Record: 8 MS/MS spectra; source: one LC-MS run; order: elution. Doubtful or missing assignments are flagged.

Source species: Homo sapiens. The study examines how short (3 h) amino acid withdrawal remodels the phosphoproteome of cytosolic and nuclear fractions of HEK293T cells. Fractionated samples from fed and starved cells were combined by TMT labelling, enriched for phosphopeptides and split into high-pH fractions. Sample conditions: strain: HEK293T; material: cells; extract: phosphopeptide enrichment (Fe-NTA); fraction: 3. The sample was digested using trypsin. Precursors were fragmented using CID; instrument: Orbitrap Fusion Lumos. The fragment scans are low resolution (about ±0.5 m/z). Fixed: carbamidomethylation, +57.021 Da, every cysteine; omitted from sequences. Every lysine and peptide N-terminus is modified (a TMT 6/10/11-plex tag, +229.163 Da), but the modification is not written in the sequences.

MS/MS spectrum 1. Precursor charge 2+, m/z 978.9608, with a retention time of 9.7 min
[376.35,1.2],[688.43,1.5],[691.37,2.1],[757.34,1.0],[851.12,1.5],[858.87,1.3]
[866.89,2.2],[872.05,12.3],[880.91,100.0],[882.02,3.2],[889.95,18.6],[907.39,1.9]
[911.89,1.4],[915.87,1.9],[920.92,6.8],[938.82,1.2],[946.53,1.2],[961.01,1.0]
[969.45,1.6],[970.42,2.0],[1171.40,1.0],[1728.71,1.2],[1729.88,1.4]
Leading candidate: TKS[Phospho]DES[Phospho]GEEK
Confidence: 90%
Fragment matches: 376.35: y1+, 688.43: b2+, 691.37: y4+, 757.34: b3-H3PO4+, 969.45: y6-H2O+, 1171.40: y8-H3PO4+

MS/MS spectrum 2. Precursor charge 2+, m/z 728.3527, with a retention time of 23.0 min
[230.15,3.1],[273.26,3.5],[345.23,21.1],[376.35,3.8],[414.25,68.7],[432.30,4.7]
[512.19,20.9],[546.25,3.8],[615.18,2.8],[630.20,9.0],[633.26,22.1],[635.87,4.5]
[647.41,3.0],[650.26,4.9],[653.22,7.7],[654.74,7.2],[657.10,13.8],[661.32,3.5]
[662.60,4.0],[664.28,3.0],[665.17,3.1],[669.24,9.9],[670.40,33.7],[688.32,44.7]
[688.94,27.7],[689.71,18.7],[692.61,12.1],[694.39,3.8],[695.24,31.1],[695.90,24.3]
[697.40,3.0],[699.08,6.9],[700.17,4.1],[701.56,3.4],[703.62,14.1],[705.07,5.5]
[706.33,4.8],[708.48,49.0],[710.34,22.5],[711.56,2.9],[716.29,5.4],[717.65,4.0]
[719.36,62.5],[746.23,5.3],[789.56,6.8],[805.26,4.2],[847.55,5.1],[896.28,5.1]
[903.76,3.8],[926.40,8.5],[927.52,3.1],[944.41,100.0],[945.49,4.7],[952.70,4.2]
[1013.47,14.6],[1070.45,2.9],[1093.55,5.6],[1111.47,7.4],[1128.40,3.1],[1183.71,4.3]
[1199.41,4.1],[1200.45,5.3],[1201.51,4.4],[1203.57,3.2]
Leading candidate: DS[Phospho]PTLSNSGIR
Confidence: 99%
Fragment matches: 345.23: y3+ or b1+, 414.25: b2-H3PO4+, 432.30: y4+, 512.19: b2+, 546.25: y5+, 633.26: y6+, 710.34: b4+, 719.36: p-H2O++, 847.55: y8+, 926.40: b7-H3PO4+ or y9-H2O+, 944.41: y9+, 945.49: y9+ iso1, 1013.47: b8-H3PO4+ or y10-H3PO4+, 1070.45: b9-H3PO4+, 1183.71: b10-H3PO4+

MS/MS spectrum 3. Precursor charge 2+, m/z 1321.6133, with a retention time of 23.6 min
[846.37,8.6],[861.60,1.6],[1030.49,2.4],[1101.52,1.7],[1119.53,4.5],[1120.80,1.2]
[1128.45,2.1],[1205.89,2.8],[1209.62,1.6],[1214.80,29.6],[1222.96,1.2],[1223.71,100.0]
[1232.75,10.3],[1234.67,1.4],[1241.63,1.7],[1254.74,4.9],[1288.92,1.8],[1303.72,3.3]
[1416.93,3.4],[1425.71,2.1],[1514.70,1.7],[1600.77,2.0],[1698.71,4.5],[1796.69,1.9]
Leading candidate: SKGDS[Phospho]DIS[Phospho]DEEAAQQSK
Confidence: 90%
Fragment matches: 846.37: b4+, 1030.49: b6-H3PO4+, 1101.52: y8-H2O+, 1119.53: y8+, 1128.45: b6+, 1223.71: b7-H2O+, 1241.63: b7+, 1303.72: y10-H3PO4+, 1416.93: y11-H3PO4+, 1425.71: b9-H3PO4+, 1698.71: y13-H3PO4+

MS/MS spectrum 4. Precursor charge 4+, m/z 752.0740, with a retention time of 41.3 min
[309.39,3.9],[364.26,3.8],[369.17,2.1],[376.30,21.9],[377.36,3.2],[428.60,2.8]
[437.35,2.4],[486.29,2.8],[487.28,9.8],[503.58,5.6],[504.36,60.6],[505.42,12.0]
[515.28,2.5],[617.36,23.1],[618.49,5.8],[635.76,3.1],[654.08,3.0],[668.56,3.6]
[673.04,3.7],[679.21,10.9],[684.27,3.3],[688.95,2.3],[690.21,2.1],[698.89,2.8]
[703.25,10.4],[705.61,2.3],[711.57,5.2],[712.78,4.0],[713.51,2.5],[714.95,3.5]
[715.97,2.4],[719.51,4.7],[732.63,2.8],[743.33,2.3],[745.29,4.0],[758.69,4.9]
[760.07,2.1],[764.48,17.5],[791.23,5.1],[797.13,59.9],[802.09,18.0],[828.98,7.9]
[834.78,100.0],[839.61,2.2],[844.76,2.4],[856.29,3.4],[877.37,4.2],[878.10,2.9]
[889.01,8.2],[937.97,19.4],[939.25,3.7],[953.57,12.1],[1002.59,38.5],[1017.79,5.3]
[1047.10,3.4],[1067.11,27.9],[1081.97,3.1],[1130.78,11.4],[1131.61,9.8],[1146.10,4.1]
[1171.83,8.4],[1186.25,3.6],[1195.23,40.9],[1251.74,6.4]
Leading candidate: YQEDS[Phospho]DPERS[Phospho]DYEEQQLQK
Confidence: 35%
Next best: Y[Phospho]QEDSDPERS[Phospho]DYEEQQLQK [30%]; Y[Phospho]QEDS[Phospho]DPERSDYEEQQLQK [25%]
Positional isomers that this scan does not fully resolve.
Fragment matches (first sequence): 376.30: y1+, 377.36: y1+ iso1, 437.35: y5++, 486.29: y2-H2O+, 487.28: y2-NH3+, 504.36: y2+, 505.42: y2+ iso1, 617.36: y3+, 618.49: y3+ iso1, 705.61: y9++, 856.29: b11++, 889.01: b12-H3PO4++, 937.97: b12++, 953.57: b13-H3PO4++, 1002.59: y6+, 1067.11: b14++, 1081.97: b15-H3PO4++, 1130.78: b15++, 1131.61: y7+, 1146.10: b16-H3PO4++, 1195.23: b16++, 1251.74: b17++

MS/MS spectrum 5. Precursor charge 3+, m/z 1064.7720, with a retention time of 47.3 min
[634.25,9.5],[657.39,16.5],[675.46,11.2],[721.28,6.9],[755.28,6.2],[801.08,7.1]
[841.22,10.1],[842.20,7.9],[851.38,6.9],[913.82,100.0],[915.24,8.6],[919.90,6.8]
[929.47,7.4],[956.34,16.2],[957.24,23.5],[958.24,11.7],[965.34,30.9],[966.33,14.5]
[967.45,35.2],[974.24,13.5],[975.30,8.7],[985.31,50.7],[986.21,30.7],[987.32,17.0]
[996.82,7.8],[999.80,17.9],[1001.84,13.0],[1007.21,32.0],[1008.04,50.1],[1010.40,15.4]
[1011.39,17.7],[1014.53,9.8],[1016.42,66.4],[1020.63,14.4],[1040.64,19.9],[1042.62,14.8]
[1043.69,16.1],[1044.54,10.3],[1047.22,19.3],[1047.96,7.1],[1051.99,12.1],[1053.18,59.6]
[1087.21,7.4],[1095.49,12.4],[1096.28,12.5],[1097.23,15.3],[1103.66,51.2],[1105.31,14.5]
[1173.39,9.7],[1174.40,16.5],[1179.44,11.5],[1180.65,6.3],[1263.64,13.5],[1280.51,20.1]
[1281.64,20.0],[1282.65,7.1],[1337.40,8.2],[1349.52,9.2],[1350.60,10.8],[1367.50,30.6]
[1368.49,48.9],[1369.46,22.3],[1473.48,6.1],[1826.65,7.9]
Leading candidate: SGSMEEDVDTSPGGDYYTSPSS[Phospho]PTSSSR
Confidence: 75%
Next best: other [25%]
Fragment matches: 634.25: y6+, 721.28: b5+, 801.08: y7+, 913.82: y17++, 919.90: b16-H2O++, 957.24: y18++, 965.34: b7+, 966.33: b7+ iso1, 985.31: y9+, 986.21: y9+ iso1, 1007.21: y19++, 1010.40: b17++, 1016.42: y20-H3PO4++, 1051.99: b18-H2O++, 1095.49: b19-H2O++, 1173.39: y11+, 1179.44: b9+, 1280.51: b10+, 1281.64: b10+ iso1, 1349.52: b11-H2O+, 1367.50: b11+

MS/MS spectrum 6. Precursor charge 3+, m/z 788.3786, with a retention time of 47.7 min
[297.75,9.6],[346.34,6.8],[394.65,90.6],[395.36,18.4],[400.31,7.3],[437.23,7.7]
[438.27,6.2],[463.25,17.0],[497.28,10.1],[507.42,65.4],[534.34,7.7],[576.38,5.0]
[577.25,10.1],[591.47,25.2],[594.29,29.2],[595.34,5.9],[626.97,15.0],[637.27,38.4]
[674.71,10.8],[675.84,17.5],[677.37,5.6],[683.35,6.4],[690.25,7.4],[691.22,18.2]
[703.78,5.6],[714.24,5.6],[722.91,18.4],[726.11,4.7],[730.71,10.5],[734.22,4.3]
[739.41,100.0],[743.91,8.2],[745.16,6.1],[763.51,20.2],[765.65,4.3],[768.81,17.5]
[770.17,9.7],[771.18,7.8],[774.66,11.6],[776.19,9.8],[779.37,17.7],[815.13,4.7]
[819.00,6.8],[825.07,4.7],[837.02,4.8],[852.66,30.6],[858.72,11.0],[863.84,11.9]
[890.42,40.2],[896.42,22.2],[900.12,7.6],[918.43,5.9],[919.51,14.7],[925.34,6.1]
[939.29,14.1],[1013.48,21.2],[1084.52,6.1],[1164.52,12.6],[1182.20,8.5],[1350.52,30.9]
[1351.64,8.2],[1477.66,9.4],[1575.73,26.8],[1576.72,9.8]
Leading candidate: DYEPPS[Phospho]PSPAPGAPPPPPQR
Confidence: 50%
Next best: DYEPPSPS[Phospho]PAPGAPPPPPQR [45%]
Positional isomers that this scan does not fully resolve.
Fragment matches (first sequence): 297.75: y5++, 346.34: y6++, 394.65: y7++, 400.31: y3+, 497.28: y4+, 507.42: y10++, 577.25: y5-NH3+, 591.47: y12++, 594.29: y5+, 595.34: y5+ iso1, 626.97: b10-H3PO4++, 637.27: b3+, 675.84: b10++, 683.35: y14++, 691.22: y6+, 703.78: b12-H3PO4++, 734.22: b4+, 739.41: b13-H3PO4++, 743.91: b12-H2O++, 779.37: b13-H2O++, 837.02: b14++, 863.84: y17++, 919.51: y18-H2O++, 1013.48: y10+, 1164.52: y12-NH3+ or b8-H2O+, 1350.52: b10+, 1351.64: b10+ iso1, 1477.66: b13-H3PO4+, 1575.73: b13+, 1576.72: b13+ iso1

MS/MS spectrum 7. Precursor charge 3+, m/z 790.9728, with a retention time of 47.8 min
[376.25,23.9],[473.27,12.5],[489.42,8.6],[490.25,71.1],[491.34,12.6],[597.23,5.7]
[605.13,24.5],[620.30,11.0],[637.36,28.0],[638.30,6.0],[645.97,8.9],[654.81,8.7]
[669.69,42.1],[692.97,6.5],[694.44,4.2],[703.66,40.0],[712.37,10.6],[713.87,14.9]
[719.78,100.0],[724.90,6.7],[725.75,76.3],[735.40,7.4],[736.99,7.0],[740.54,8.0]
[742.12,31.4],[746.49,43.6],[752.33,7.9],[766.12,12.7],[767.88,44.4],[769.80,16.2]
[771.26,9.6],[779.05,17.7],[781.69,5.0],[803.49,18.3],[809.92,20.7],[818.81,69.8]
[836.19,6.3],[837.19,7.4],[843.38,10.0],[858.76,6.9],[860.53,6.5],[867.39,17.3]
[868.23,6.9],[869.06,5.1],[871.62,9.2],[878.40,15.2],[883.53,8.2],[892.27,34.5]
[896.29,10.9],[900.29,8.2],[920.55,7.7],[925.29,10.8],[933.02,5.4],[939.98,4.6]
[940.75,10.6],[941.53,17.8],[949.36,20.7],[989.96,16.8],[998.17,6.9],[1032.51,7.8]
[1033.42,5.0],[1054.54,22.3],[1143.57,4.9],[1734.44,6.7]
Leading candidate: VEM[Oxidation]YS[Phospho]GS[Phospho]DDDDDFNK
Confidence: 85%
Next best: VEM[Oxidation]Y[Phospho]SGS[Phospho]DDDDDFNK [10%]; VEM[Oxidation]Y[Phospho]S[Phospho]GSDDDDDFNK [5%]
Positional isomers that this scan does not fully resolve.
Fragment matches (first sequence): 376.25: y1+, 473.27: y2-NH3+, 490.25: y2+, 491.34: y2+ iso1, 605.13: b3+, 620.30: y3-NH3+, 637.36: y3+, 638.30: y3+ iso1, 669.69: y10-H3PO4++, 703.66: b10-H3PO4++, 735.40: y4-NH3+, 752.33: y4+, 818.81: b12-H3PO4++, 858.76: b12-H2O++, 867.39: y5+, 868.23: y5+ iso1, 883.53: y12++, 892.27: b13-H3PO4++, 941.53: b13++, 949.36: b14-H3PO4++, 998.17: b14++, 1734.44: b12+

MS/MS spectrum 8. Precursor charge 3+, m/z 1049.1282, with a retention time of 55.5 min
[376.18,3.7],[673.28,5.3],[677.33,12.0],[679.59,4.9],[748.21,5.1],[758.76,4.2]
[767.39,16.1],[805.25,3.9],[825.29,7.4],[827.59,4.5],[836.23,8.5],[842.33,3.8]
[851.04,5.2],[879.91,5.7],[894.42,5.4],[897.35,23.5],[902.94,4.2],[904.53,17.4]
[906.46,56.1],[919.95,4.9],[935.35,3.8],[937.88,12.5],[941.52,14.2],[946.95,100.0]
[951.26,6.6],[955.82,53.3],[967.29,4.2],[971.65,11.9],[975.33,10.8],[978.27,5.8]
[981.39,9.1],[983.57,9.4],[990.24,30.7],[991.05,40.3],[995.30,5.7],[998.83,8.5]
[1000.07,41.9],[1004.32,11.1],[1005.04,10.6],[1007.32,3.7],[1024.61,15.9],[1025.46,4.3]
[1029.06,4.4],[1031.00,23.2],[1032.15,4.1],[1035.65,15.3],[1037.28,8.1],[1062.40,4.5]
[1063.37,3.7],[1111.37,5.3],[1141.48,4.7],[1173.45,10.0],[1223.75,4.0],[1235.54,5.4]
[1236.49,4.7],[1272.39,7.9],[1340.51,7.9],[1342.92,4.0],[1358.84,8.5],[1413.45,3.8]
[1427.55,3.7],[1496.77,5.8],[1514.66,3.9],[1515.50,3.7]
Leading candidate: SQSSEGVSS[Phospho]LSSS[Phospho]PSNSLETQSQSLSR
Confidence: 40%
Next best: SQSSEGVS[Phospho]SLSSS[Phospho]PSNSLETQSQSLSR [25%]; SQSSEGVSSLS[Phospho]SS[Phospho]PSNSLETQSQSLSR [5%]; other [30%]
Positional isomers that this scan does not fully resolve.
Fragment matches (first sequence): 677.33: y6+, 748.21: b5+, 767.39: y14++, 851.04: y15++, 894.42: y16++, 904.53: b7+, 906.46: y8+, 937.88: y17++, 946.95: b16-H2O++, 955.82: b16++, 990.24: b17-H2O++, 1029.06: y19-H3PO4++, 1035.65: y9+, 1141.48: b9-NH3+, 1173.45: b10-H3PO4+, 1358.84: b11+, 1514.66: b13-H3PO4+, 1515.50: b13-H3PO4+ iso1